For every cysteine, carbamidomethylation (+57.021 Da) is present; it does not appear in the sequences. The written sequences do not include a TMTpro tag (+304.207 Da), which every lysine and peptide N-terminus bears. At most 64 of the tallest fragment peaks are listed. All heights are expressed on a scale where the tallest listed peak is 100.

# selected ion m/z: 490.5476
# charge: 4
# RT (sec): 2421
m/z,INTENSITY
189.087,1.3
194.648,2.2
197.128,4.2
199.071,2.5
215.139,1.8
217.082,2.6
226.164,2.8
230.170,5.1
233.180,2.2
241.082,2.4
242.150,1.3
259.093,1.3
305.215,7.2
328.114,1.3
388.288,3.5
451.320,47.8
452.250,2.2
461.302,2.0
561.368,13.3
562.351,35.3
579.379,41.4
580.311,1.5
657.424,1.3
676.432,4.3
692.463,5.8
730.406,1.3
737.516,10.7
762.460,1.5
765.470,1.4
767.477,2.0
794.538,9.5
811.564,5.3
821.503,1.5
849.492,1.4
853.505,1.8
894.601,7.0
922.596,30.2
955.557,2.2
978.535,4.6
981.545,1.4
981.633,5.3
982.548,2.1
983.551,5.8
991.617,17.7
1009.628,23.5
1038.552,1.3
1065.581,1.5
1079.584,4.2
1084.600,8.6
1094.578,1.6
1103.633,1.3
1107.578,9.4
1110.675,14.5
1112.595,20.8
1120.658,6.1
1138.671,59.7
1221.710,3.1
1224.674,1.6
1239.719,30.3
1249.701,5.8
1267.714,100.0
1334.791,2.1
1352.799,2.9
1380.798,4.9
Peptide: KGQSEEIQK
Certainty: 0.99
Error: -0.3 ppm; Share of listed intensity explained: 81%; Backbone bonds with an ion: 8 of 8; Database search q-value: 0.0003; Source protein: Large ribosomal subunit protein eL24 (Rpl24, P83732); Position in protein: 61-69; Species: Rattus norvegicus; Residues whose order the peaks leave open: none
Annotated peaks:
int. SE-CO 189.087
int. SE-H2O 199.071
int. SE 217.082
y1++ 226.164
int. EE-H2O 241.082
int. IQ 242.150
int. EE 259.093
cleaved tag 305.215
y1+ 451.320
y2-H2O+ 561.368
y2-NH3+ 562.351
y2+ 579.379
y3+ 692.463
b1+ 737.516
b2+ 794.538
y4+ 821.503
a3+ 894.601
b3+ 922.596
a4+ 981.633
b4-H2O+ 991.617
b4+ 1009.628
a5+ 1110.675
b5-H2O+ 1120.658
b5+ 1138.671
a6+ 1239.719
b6-H2O+ 1249.701
b6+ 1267.714
a7+ 1352.799
b7+ 1380.798

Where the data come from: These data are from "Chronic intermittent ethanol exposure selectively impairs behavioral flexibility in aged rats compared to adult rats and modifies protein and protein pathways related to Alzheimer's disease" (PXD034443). The sample originates from Rattus norvegicus. The sample: material: hippocampus; time: young adult (8 weeks old at start); tmt mix: ethanol gavage and water gavage rats; fraction: 5. Proteolytic enzyme: trypsin. The peptides were measured on Q Exactive HF.